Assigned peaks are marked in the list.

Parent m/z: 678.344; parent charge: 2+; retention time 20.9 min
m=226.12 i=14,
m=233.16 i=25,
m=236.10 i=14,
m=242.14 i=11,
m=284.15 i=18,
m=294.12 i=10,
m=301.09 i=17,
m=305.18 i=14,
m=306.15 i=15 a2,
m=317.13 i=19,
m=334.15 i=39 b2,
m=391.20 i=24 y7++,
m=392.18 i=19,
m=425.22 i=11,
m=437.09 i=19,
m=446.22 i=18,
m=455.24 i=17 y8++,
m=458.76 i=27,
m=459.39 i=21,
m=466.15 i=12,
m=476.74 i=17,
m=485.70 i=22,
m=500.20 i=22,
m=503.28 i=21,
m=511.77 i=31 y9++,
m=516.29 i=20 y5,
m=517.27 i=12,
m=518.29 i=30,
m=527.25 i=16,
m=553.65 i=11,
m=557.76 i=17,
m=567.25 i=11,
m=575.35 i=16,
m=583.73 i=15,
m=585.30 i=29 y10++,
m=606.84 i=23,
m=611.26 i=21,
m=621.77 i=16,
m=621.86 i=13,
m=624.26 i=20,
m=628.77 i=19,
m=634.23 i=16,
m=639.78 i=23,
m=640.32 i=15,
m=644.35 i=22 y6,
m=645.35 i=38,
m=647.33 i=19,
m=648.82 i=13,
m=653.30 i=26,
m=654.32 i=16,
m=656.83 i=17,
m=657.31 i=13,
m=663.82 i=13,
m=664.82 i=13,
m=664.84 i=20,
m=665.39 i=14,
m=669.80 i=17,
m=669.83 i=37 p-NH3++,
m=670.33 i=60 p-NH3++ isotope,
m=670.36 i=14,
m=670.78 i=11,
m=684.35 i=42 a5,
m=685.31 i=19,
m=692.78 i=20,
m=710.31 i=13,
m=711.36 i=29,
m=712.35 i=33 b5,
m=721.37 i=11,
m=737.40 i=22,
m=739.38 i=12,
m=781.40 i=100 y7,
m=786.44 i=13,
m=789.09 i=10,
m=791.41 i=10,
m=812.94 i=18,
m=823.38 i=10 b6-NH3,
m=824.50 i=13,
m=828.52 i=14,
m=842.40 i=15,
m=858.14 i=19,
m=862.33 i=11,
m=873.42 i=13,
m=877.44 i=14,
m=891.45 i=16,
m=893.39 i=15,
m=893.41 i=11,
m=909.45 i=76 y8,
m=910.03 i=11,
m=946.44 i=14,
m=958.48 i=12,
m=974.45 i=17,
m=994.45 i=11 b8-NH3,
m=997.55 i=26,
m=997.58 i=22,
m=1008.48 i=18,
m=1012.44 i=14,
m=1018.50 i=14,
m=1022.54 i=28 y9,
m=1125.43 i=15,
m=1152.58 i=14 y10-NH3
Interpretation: WFIQHQGNLGR
Estimated probability: 99%
Lower-ranked matches: none in contention
Modified residues: none; Monoisotopic mass: 1354.6895 Da; Explained intensity: 31%; Cleavages seen: 6 of 10; Precursor neutral mass: 1354.673 Da; Residues the ladder does not order: G7-R11

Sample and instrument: The sample: organism: Macaca fascicularis; material: sperm. Digestion was done with trypsin. Instrument of acquisition: timsTOF Pro.